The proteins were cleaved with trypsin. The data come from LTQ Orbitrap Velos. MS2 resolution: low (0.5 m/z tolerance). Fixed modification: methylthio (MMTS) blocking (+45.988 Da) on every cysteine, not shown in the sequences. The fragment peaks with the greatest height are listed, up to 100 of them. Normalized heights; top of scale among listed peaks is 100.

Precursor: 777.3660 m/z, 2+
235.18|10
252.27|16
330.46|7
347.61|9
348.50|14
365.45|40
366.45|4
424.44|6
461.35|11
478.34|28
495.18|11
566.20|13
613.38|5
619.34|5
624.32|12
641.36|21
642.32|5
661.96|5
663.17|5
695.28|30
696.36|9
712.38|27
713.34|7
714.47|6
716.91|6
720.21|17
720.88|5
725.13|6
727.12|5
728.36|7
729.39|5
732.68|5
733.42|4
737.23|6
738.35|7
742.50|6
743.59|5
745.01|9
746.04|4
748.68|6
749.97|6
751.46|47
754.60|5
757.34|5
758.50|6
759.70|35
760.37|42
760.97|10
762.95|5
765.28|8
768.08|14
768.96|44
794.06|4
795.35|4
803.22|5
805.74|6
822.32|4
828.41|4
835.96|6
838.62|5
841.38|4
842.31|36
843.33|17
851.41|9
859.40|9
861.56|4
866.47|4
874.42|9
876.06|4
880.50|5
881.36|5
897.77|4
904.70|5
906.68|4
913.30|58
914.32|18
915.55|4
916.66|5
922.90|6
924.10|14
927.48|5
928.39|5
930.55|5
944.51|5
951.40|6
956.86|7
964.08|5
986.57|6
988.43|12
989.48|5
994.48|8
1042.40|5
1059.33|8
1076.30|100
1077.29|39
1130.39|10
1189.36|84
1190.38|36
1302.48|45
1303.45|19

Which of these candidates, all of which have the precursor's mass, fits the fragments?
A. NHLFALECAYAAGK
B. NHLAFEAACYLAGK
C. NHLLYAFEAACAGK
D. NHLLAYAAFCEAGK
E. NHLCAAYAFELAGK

Select C (NHLLYAFEAACAGK). Tally of matched b and y ions: 8 for A, 7 for B, 20 for C, 9 for D and 5 for E.

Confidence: very high
Peak annotations: y(5) = 495.18; y(6) = 566.20; y(8) = 842.31; y(9) = 913.30; y(10) = 1076.30; y(11) = 1189.36; y(12) = 1302.48; y(13)²⁺ = 720.21; b(2) = 252.27; b(3) = 365.45; b(4) = 478.34; b(5) = 641.36; b(6) = 712.38; b(7) = 859.40; b(8) = 988.43; b(10) = 1130.39; b(2)-NH3 = 235.18; b(4)-NH3 = 461.35; b(5)-NH3 = 624.32; b(7)-H2O = 841.38; b(9)-NH3 = 1042.40; a(5) = 613.38; y(7) or b(6)-NH3 = 695.28; b(9) or y(10)-NH3 = 1059.33; b(3)+i = 366.45; b(5)+i = 642.32; b(6)+i = 713.34; y(8)+i = 843.33; y(9)+i = 914.32; b(8)+i = 989.48; y(10)+i = 1077.29; y(11)+i = 1190.38; y(12)+i = 1303.45